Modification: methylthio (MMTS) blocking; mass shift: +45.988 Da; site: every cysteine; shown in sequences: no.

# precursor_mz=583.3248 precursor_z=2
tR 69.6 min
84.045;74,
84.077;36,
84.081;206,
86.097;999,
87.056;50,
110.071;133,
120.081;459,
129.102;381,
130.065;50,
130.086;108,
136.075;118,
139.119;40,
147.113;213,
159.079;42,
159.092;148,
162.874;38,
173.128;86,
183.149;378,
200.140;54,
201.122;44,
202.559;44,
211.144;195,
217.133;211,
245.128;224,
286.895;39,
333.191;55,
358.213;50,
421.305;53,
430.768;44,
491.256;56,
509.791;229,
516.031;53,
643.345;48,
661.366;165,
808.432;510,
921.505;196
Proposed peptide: FPIFGLGTWK
Posterior probability: 99%
Also possible: nothing close
Mods: none
Error: +1.6 ppm
Bond coverage: 7 of 9
Protein match: Aldose reductase isoform X1 (LOC103524884, A0A1S3DUD6)
Protein positions: 42-51
Protein's organism: Diaphorina citri
Neutral mass: 1164.635 Da
Residues whose order the peaks leave open: G5-L6, G7-T8
Identified fragments:
84.081,imm(K-NH3)
86.097,imm(L/I)
120.081,imm(F)
129.102,y1-H2O
130.086,y1-NH3
147.113,y1
159.092,imm(W)
183.149,PI-CO internal
211.144,PI internal
217.133,a2
245.128,b2
333.191,y2
358.213,b3
491.256,y4
509.791,y9++
643.345,y6-H2O
661.366,y6
808.432,y7
921.505,y8

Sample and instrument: The specimen is from Diaphorina citri. The protease used was trypsin. Mass spectrometer: Q Exactive.